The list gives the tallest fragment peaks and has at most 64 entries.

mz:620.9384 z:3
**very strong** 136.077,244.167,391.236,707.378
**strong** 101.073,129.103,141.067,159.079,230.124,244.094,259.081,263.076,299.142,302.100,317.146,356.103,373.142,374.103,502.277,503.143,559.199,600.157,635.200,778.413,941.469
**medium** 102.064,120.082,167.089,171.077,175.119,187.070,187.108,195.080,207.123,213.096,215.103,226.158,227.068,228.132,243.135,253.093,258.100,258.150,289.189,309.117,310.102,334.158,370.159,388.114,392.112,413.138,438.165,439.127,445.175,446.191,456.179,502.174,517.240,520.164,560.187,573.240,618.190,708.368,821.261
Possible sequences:
#1 GEDQEM(ox)DVYASTQFPK	secure
Formula: C79H117N19O31S; Error: +2.7 ppm; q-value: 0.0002; Order not shown by the fragments: G1-E2, Q4-E5, M6-D7, S11-Q13, P15-K16
Explained peaks: 101.073 (imm(Q)), 120.082 (imm(F)), 129.103 (y1-18), 136.077 (imm(Y)), 159.079 (a2), 187.070 (b2), 226.158 (y2-18), 244.167 (y2), 302.100 (b3), 317.146 (int. STQ), 374.103 (int. EM(ox)D-18), 391.236 (y3), 392.112 (int. EM(ox)D), 413.138 (b4-17), 559.199 (b5), 707.378 (y6), 778.413 (y7), 821.261 (b7), 941.469 (y8)

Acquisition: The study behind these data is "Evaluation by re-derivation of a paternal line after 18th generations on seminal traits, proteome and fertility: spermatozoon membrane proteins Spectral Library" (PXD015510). The specimen is from Oryctolagus cuniculus cuniculus. Sample details: strain: paternal line R; material: spermatozoa. The proteins were cleaved with trypsin. Analysis was carried out on TripleTOF 5600.